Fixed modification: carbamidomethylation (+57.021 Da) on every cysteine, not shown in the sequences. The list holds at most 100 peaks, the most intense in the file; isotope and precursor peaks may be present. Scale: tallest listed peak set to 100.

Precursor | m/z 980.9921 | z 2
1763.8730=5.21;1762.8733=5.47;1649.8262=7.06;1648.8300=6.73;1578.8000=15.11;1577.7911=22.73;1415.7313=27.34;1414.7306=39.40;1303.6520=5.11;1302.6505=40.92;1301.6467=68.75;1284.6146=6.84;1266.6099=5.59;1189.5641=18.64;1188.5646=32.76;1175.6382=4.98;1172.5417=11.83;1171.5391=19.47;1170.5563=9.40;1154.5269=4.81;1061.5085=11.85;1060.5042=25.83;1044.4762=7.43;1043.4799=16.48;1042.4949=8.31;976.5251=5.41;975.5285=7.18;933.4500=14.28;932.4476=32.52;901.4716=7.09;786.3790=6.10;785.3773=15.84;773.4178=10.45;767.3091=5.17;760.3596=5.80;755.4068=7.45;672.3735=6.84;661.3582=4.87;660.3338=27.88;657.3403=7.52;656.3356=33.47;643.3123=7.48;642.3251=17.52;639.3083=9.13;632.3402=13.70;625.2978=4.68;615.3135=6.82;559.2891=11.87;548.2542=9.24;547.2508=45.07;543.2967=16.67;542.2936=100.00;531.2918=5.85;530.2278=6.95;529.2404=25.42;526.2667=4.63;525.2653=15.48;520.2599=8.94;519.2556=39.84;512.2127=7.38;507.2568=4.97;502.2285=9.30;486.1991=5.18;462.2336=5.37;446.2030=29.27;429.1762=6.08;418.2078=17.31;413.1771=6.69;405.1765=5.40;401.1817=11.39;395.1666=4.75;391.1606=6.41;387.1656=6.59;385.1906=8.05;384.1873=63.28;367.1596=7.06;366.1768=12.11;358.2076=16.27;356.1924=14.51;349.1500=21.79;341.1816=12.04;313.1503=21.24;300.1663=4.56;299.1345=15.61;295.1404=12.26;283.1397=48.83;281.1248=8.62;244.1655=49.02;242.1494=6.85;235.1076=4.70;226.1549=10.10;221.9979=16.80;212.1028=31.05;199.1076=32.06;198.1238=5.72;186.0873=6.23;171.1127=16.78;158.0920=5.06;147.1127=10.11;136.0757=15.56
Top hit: TPNAYILQQFENPSNPK
Confidence in the match: 0.99
Could also be: none
Modified residues: none
Molecular formula: C88H133N23O28
Calculated monoisotopic mass: 1959.9690 Da
Mass error: +0.3 ppm
Explained intensity: 90%
Protein: Cysteine synthase (KK1_007720, A0A151U6W7)
Organism: Cajanus cajan
Precursor neutral mass: 1959.970 Da
Annotated peaks:
136.0757 → Imm-Y
147.1127 → y1
158.0920 → internal-NA-CO
171.1127 → a2
186.0873 → internal-NA
199.1076 → b2
212.1028 → internal-PN
226.1549 → y2-H2O
235.1076 → internal-AY
242.1494 → internal-LQ
244.1655 → y2
281.1248 → internal-NPS-H2O
283.1397 → internal-PNA
295.1404 → b3-H2O
299.1345 → internal-NPS
313.1503 → b3
341.1816 → y3-NH3
349.1500 → internal-NAY
356.1924 → a4
358.2076 → y3
366.1768 → b4-H2O
367.1596 → b4-NH3
384.1873 → b4
385.1906 → b4+i
387.1656 → internal-QFE-H2O
391.1606 → internal-FEN
405.1765 → internal-QFE
413.1771 → internal-NPSN
446.2030 → internal-PNAY
462.2336 → internal-NAYI
519.2556 → a5
520.2599 → a5+i
525.2653 → y5-NH3
526.2667 → y5-NH3+i
529.2404 → b5-H2O
530.2278 → b5-NH3
542.2936 → y5
543.2967 → y5+i
547.2508 → b5
548.2542 → b5+i
559.2891 → internal-PNAYI
632.3402 → a6
639.3083 → y6-NH3
642.3251 → b6-H2O
643.3123 → b6-NH3
656.3356 → y6
657.3403 → y6+i
660.3338 → b6
672.3735 → internal-PNAYIL
755.4068 → b7-H2O
773.4178 → b7
785.3773 → y7
786.3790 → y7+i
901.4716 → b8
932.4476 → y8
933.4500 → y8+i
1042.4949 → y9-H2O
1043.4799 → y9-NH3
1044.4762 → y9-NH3+i
1060.5042 → y9
1061.5085 → y9+i
1170.5563 → y10-H2O
1171.5391 → y10-NH3
1172.5417 → y10-NH3+i
1188.5646 → y10
1189.5641 → y10+i
1284.6146 → y11-NH3
1301.6467 → y11
1302.6505 → y11+i
1303.6520 → y11+2i
1414.7306 → y12
1415.7313 → y12+i
1577.7911 → y13
1578.8000 → y13+i
1648.8300 → y14
1649.8262 → y14+i
1762.8733 → y15
1763.8730 → y15+i

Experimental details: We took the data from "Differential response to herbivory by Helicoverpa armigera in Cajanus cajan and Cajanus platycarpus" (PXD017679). The sample material stems from Cajanus cajan. For digestion, trypsin was used. Data were collected on Q Exactive HF.